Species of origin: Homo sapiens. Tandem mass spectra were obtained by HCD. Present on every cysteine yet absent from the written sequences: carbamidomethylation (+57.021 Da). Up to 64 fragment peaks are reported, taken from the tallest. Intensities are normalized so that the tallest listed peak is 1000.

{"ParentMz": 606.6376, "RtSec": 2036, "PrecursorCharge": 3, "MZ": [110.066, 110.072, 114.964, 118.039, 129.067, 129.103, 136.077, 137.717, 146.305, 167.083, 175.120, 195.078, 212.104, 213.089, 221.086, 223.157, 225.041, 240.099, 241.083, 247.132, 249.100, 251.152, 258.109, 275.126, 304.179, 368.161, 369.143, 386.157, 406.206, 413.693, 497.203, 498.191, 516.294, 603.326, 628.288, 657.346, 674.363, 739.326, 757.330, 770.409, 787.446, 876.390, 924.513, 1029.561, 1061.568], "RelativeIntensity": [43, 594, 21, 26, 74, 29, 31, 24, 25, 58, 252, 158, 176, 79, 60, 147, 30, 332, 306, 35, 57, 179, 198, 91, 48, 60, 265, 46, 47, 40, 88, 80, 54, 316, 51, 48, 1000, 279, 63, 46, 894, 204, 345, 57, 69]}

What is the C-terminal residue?
It is arginine (R).

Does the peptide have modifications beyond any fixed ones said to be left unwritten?
Negative.

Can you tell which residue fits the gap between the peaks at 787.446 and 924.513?
It works out to 137.067, which fits histidine (H) (residue mass 137.059).

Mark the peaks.
| m/z | ion |
|---|---|
| 175.120 | y1 |
| 516.294 | y4 |
| 603.326 | y5 |
| 674.363 | y6 |
| 787.446 | y7 |
| 924.513 | y8 |
| 1061.568 | y9 |
| 258.109 | b2 |
| 240.099 | b2-H2O |
| 241.083 | b2-NH3 |
| 368.161 | b3-H2O |
| 369.143 | b3-NH3 |
| 497.203 | b4-H2O |
| 498.191 | b4-NH3 |
| 739.326 | b6-H2O |
| 876.390 | b7-H2O |
| 223.157 | internal HL-CO |
| 247.132 | internal HH-CO |
| 251.152 | internal HL |
| 275.126 | internal HH |
| 110.072 | imm H |

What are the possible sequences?
QEQEIEHHLASNVQR
Chance of being right: 0.99
Lower-ranked matches: none

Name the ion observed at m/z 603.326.
The ion y5 accounts for m/z 603.326: the last 5 residues (SNVQR), charge 1+.

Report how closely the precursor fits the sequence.
The mass error is +5.1 ppm, as the calculated m/z is 606.6345.